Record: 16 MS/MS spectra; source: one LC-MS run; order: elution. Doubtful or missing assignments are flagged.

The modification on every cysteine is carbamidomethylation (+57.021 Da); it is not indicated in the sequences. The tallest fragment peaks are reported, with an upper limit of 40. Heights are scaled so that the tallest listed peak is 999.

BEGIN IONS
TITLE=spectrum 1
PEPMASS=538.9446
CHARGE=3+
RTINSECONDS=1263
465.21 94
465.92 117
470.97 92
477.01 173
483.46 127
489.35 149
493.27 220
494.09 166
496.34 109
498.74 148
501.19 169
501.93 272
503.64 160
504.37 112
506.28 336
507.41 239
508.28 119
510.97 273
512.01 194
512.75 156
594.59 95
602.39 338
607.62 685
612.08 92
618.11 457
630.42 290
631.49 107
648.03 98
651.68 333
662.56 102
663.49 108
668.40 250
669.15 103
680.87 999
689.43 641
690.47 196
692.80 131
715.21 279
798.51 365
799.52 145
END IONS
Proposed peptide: CLRAEPAKSGLCPR, probability 90%
Explained peaks:
493.27 y9^2
602.39 y5
630.42 b5
631.49 b5+i
689.43 y6
690.47 y6+i
798.51 b7
799.52 b7+i

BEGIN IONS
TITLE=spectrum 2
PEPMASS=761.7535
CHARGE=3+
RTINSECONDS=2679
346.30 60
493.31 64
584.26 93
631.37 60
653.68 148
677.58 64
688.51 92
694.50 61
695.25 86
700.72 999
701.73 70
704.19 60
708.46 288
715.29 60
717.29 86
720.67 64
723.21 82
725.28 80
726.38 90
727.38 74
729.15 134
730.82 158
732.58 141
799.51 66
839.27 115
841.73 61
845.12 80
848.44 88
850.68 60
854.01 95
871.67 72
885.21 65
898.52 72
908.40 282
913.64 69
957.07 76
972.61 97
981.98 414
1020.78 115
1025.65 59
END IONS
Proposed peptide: ALHFDSIAGLGGSTQTKVQKPK, probability 90%
Explained peaks:
584.26 b5
700.72 y20^3
850.68 y17^2
908.40 y18^2
972.61 y19-H2O^2
981.98 y19^2
1020.78 b20^2
1025.65 b10

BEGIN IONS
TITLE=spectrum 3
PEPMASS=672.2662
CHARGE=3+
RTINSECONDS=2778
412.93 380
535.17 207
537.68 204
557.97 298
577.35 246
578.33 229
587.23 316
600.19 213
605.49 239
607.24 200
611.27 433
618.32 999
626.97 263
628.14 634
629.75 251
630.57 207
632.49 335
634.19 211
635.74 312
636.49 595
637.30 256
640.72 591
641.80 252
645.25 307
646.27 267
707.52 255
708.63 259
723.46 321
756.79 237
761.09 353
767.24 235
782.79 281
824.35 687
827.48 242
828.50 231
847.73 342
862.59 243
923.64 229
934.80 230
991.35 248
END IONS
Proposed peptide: LDDPCCTETVCECDIK, probability 90%
Explained peaks:
412.93 y6^2
535.17 y4
537.68 b9-H2O^2
577.35 y9^2
587.23 b10-H2O^2
628.14 y10^2
761.09 b6
824.35 y6
827.48 y13-H2O^2
923.64 y7
934.80 b15^2
991.35 b8

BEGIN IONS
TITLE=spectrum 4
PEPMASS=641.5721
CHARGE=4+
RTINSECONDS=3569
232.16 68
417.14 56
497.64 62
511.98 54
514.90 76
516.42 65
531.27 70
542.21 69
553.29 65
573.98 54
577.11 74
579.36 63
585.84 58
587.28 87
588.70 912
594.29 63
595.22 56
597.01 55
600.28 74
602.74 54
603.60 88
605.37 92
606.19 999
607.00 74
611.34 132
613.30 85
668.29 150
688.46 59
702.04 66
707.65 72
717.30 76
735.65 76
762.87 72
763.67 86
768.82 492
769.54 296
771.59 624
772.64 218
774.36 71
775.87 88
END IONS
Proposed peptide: CVTVTSKFVPSKDNPEEEVLER, probability 90%
Explained peaks:
232.16 a2
417.14 y3
516.42 y4
603.60 b11^2
668.29 b12^2 or y17^3
768.82 y20^3
771.59 y13^2
774.36 y6

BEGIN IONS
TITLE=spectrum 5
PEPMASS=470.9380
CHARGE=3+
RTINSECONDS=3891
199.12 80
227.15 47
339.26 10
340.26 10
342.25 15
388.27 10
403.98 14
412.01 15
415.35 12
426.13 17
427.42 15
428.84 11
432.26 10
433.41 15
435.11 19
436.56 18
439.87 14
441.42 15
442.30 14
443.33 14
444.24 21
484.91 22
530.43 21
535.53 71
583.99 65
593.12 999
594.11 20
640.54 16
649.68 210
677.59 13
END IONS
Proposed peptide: LLDTYKFAALQK, probability 99%
Explained peaks:
199.12 a2
227.15 b2
484.91 y8^2
530.43 y5
535.53 y9^2
583.99 y10-H2O^2
593.12 y10^2
649.68 y11^2

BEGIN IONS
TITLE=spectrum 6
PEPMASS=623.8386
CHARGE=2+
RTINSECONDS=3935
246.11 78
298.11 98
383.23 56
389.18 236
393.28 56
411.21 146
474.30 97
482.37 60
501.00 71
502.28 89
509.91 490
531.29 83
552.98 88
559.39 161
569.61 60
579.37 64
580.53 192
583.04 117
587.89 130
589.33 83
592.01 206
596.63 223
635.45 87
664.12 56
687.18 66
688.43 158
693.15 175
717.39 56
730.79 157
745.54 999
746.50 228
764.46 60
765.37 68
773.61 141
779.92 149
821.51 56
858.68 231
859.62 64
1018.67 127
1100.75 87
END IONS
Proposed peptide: LDCIGETVLVK, probability 99%
Explained peaks:
246.11 y2
389.18 b3
474.30 a4
501.00 y9-H2O^2
502.28 b4
509.91 y9^2
559.39 b5 or y5
688.43 b6 or y6
745.54 y7
746.50 y7+i
858.68 y8
859.62 y8+i
1018.67 y9
1100.75 b10

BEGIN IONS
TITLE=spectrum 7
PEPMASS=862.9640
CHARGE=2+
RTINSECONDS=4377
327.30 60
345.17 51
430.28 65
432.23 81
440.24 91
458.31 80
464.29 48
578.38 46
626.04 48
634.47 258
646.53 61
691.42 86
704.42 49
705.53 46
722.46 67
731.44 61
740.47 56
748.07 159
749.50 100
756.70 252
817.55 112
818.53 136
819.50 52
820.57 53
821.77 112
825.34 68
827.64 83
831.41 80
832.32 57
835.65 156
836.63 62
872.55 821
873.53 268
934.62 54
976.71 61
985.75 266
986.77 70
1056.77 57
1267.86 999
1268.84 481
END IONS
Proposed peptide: ISGSIPNALPEQTELR, probability 90%
Explained peaks:
327.30 b4-H2O
345.17 b4
430.28 a5
440.24 b5-H2O
458.31 b5
634.47 y11^2
646.53 y5
722.46 b8-H2O
740.47 b8
835.65 b9-H2O
872.55 y7
873.53 y7+i
985.75 y8
986.77 y8+i
1056.77 y9
1267.86 y11
1268.84 y11+i

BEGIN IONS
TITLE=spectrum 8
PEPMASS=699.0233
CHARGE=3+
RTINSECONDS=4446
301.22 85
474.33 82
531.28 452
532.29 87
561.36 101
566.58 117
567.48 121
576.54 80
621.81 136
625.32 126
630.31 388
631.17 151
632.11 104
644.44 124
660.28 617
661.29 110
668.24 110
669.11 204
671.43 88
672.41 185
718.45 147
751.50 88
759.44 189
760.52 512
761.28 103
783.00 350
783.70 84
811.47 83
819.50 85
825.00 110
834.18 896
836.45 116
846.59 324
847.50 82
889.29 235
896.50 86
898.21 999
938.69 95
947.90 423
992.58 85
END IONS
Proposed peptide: SNVQFLFREQSVEGAVER, probability 99%
Explained peaks:
301.22 b3
474.33 y4
531.28 y5
532.29 y5+i
561.36 b9^2
576.54 b5
625.32 b10^2
630.31 y11^2
660.28 y6
661.29 y6+i
669.11 b11^2
671.43 b6-H2O
672.41 b6-NH3
718.45 b12^2
751.50 y13-H2O^2
759.44 y7
760.52 y13^2
783.00 b13^2
811.47 b14^2
819.50 b7-NH3
825.00 y14-H2O^2
834.18 y14^2
836.45 b7
846.59 y8
847.50 y8+i
896.50 b16^2
898.21 y15^2
938.69 y16-H2O^2
947.90 y16^2
992.58 b8

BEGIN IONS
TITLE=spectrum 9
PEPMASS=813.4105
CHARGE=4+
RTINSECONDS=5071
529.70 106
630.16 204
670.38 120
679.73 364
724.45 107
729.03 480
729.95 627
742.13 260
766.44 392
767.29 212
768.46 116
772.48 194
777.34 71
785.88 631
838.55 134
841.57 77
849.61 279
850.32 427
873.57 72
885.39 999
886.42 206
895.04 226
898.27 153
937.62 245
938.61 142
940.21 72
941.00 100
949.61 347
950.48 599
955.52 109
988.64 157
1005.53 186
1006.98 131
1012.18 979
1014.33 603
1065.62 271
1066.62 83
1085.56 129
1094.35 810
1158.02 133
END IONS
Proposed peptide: AAMAPLCAAPLCAALLCAAAGLGGLRCEAPPR, probability 35%
Explained peaks:
729.03 y6
766.44 y22^3
885.39 y7 or y17^2
940.21 b19-H2O^2
949.61 b19^2
1012.18 y20^2

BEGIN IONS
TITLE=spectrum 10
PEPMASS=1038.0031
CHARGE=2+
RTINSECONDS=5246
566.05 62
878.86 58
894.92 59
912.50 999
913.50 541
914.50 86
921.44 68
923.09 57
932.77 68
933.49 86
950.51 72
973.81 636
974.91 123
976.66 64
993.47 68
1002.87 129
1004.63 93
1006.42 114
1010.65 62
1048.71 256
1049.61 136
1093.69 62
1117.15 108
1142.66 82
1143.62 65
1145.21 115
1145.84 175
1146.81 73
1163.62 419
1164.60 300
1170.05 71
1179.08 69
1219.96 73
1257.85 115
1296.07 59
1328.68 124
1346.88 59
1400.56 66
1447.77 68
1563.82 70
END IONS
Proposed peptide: ERQVYAWDDGYQIIYR, probability 90%
Explained peaks:
912.50 y7
913.50 y7+i
933.49 b7
973.81 y15^2
1010.65 y8-NH3
1048.71 b8
1049.61 b8+i
1142.66 y9
1143.62 y9+i
1163.62 b9
1164.60 b9+i
1328.68 y10

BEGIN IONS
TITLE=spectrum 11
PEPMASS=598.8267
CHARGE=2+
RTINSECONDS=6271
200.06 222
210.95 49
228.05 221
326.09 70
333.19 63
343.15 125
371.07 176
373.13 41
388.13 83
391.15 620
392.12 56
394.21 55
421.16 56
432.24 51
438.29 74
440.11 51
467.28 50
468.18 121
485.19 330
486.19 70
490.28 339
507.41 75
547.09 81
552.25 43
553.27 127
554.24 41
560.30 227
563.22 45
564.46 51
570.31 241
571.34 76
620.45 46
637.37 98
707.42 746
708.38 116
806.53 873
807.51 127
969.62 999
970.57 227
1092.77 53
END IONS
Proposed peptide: NLYVFGAVWK, probability 99%
Explained peaks:
200.06 a2
228.05 b2
333.19 y2
373.13 b3-H2O
391.15 b3
392.12 b3+i
432.24 y3
485.19 y8^2
490.28 b4
560.30 y5
620.45 b5-NH3
637.37 b5
707.42 y6
708.38 y6+i
806.53 y7
807.51 y7+i
969.62 y8
970.57 y8+i

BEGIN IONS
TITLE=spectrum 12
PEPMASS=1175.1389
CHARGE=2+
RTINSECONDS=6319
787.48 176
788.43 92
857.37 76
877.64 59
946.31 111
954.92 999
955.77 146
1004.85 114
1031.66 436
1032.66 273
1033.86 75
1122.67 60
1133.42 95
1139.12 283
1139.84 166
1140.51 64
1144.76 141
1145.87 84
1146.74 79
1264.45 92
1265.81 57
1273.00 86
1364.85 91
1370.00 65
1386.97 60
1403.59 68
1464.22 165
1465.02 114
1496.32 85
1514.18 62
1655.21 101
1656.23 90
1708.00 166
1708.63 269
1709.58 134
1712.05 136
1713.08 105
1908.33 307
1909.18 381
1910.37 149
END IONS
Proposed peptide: TQLVPVGPATLQLPFPSHYQR, probability 90%
Explained peaks:
787.48 y6
788.43 y6+i
954.92 y17^2
1031.66 y8
1032.66 y8+i
1144.76 y9
1145.87 y9+i
1712.05 y15
1713.08 y15+i
1908.33 y17
1909.18 y17+i

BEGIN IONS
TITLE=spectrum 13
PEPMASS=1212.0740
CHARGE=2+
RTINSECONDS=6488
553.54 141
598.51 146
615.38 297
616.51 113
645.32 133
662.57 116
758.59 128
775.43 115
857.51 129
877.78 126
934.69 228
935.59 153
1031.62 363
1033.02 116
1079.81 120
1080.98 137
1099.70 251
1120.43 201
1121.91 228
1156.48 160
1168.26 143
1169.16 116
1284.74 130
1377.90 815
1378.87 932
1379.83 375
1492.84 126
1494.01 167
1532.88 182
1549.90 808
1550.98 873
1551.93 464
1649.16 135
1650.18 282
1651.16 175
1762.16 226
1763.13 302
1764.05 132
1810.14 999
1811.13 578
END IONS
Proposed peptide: CSDEAVLVGDGLSWGRFGPWSK, probability 90%
Explained peaks:
662.57 b6
775.43 b7
857.51 b8-NH3
877.78 y7
934.69 y8
935.59 y8+i
1079.81 y20-H2O^2
1377.90 y12
1492.84 y13
1532.88 y14-NH3
1549.90 y14
1550.98 y14+i
1649.16 y15
1762.16 y16
1763.13 y16+i

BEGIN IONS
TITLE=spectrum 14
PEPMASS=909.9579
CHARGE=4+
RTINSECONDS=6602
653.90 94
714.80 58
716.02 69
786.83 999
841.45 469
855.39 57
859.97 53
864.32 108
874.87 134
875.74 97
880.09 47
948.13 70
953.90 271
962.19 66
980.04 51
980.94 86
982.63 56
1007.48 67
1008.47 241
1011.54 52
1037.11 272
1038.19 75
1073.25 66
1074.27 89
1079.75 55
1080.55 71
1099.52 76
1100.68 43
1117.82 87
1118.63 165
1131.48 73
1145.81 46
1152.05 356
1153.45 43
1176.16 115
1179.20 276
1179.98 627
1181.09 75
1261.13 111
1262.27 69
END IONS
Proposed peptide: IATDESYSSYYPDADYPLVKVLRDPIYVEVR, probability 90%
Explained peaks:
653.90 y16^3
786.83 y20^3
953.90 b25^3
980.04 y16^2
1099.52 b10-H2O
1100.68 b10-H2O+i
1152.05 y29^3
1179.20 y20^2
1261.13 y21^2

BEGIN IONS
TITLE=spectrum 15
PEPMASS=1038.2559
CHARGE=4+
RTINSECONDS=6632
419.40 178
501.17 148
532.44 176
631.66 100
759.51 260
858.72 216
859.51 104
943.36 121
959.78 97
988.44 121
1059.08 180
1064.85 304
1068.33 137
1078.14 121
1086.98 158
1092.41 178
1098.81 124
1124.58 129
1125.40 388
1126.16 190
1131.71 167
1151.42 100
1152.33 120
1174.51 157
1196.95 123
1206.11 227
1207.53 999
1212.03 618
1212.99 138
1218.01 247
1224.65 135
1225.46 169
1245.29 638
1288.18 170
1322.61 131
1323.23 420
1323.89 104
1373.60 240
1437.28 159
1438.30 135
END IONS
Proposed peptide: LASTQPGCQPTQTTDAFVLFHFPVTQCGTTVQVIEDR, probability 90%
Explained peaks:
419.40 y3
532.44 y4
631.66 y5
759.51 y6
858.72 y7
959.78 y8
1151.42 b21^2
1224.65 b22^2
1373.60 b25^2
1437.28 b26^2

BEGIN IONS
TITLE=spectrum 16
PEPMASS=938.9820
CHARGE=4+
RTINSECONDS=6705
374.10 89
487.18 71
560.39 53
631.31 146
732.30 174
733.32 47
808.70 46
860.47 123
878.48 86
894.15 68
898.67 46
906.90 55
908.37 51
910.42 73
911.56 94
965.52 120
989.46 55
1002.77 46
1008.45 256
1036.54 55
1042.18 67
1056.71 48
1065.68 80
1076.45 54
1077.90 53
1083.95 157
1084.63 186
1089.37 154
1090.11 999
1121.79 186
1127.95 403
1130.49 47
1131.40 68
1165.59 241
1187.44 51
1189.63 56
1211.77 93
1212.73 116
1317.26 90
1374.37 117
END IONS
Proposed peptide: YPILPEYLQCVKELYRGGLEPINFQTAADQAR, probability 90%
Explained peaks:
374.10 y3 or b3
487.18 b4
560.39 y5
631.31 y6
732.30 y7
733.32 y7+i
860.47 y8
878.48 b22^3
965.52 b24^3
1211.77 b20^2

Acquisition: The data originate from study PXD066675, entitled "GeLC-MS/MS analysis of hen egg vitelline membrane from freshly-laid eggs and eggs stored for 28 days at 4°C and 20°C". Sample species: Gallus gallus. The study asks how the proteome of the hen egg vitelline membrane changes during 28 days of egg storage at 4 °C and at 20 °C. Membranes from freshly laid eggs and from stored eggs were pooled (six pools of four eggs per condition) and analysed by label-free GeLC-MS/MS in technical triplicate. The sample: strain: Lohmann Tradition laying hens; material: egg vitelline membrane; time: 28 days storage; treatment: storage at 4 °C. The proteins had been digested by trypsin. Data acquired on LTQ Orbitrap Velos. Fragment masses are of low resolution, good to about 0.5 m/z.